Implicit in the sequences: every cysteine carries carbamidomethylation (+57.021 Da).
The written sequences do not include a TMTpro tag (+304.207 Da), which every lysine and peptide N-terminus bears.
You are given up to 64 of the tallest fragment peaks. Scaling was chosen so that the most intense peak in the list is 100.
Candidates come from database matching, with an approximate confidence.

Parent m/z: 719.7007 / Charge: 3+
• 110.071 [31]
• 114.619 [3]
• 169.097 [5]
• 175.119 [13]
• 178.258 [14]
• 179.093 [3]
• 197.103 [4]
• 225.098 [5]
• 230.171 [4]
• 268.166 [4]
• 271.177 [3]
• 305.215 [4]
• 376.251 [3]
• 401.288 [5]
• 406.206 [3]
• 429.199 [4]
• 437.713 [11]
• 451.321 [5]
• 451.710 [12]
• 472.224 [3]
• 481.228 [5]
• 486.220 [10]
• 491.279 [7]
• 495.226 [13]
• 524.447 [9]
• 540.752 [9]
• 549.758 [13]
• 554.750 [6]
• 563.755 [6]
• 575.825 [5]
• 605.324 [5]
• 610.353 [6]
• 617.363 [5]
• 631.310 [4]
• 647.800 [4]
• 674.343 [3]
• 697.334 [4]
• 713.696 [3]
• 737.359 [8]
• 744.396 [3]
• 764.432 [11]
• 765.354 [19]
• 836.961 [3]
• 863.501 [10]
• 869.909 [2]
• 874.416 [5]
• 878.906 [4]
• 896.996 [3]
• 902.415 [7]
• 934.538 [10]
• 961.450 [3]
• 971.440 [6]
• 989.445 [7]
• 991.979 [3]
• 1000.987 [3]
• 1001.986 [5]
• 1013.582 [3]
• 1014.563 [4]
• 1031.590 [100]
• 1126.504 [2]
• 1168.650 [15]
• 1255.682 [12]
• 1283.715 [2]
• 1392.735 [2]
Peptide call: ADNCHSHPAVFSEILR [very high]
Elemental formula: C87[13C]7H146N26[15N]2O28S
Error: +2.1 ppm
Bonds covered: 13 of 15
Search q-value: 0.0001
Taxon: Mus musculus
Order taken from the database: S12-E13
Ion assignments: imm. H = 110.071, internal-PA = 169.097, y1 = 175.119, internal-HS-CO = 197.103, internal-HS = 225.098, internal-PAV = 268.166, y2-NH3 = 271.177, intact tag = 305.215, b1 = 376.251, y3 = 401.288, b5++ = 451.710, b6-H2O++ = 486.220, b2 = 491.279, b6++ = 495.226, b7-H2O++ = 554.750, b7++ = 563.755, y10-H2O++ = 575.825, b3 = 605.324, y5 = 617.363, internal-PAVFSE = 631.310, b9++ = 647.800, b10++ = 697.334, precursor-H2O+++ = 713.696, a4 = 737.359, y6 = 764.432, b4 = 765.354, y7 = 863.501, b13-H2O++ = 869.909, a5 = 874.416, b13++ = 878.906, b5 = 902.415, y8 = 934.538, a6 = 961.450, b6-H2O = 971.440, b6 = 989.445, y9-H2O = 1013.582, y9-NH3 = 1014.563, y9 = 1031.590, b7 = 1126.504, y10 = 1168.650, y11 = 1255.682, y12 = 1392.735

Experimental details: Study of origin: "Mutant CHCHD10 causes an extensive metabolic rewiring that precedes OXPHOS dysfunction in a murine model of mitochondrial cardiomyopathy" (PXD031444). The sample was sourced from Mus musculus. Sample details: material: heart. Protease for the digest: trypsin. The fragmentation method was HCD, and the measurements were made on Orbitrap Fusion Lumos.